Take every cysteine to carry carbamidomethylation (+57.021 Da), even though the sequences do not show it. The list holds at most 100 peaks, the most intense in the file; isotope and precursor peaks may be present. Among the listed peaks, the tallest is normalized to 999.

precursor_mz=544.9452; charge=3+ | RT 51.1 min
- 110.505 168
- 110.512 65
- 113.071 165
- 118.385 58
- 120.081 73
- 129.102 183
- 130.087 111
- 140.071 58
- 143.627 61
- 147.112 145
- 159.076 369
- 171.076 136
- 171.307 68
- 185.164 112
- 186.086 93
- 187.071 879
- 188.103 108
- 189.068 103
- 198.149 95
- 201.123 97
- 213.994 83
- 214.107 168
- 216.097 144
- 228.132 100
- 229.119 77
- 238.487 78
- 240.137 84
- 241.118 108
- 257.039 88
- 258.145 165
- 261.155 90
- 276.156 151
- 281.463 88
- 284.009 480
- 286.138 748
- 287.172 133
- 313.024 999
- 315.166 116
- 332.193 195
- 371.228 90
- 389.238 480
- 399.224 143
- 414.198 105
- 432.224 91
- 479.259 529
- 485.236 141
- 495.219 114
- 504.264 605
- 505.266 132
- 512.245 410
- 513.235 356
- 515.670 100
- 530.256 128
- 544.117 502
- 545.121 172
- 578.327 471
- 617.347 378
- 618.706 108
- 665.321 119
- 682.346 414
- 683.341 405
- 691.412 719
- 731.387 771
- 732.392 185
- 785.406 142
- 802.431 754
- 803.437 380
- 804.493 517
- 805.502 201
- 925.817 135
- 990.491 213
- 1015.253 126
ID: NTGSGLLGMANIDLEK
Confidence: confident, 99%
Mods: none; Monoisotopic mass: 1631.8189 Da; Precursor error: -3.1 ppm; Bonds covered: 10 of 15; Organism: Homo sapiens; Precursor neutral mass: 1631.814 Da; Residues whose order the peaks leave open: N1-T2, G3-L6, G8-M9
Peaks accounted for: 129.102: y1-H2O, 130.087: y1-NH3, 147.112: y1, 188.103: a2, 216.097: b2, 258.145: y2-H2O, 276.156: y2, 315.166: GSGL internal, 371.228: y3-H2O, 389.238: y3, 414.198: ANID internal, 504.264: y4, 505.266: y4 isotope, 512.245: b6-H2O, 513.235: b6-NH3, 530.256: b6, 617.347: y5, 682.346: b8-H2O, 683.341: b8-NH3, 731.387: y6, 732.392: y6 isotope, 785.406: y7-NH3, 802.431: y7, 803.437: y7 isotope, 990.491: y9

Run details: Sample organism: Homo sapiens. Protein cleavage by trypsin. These are HCD spectra.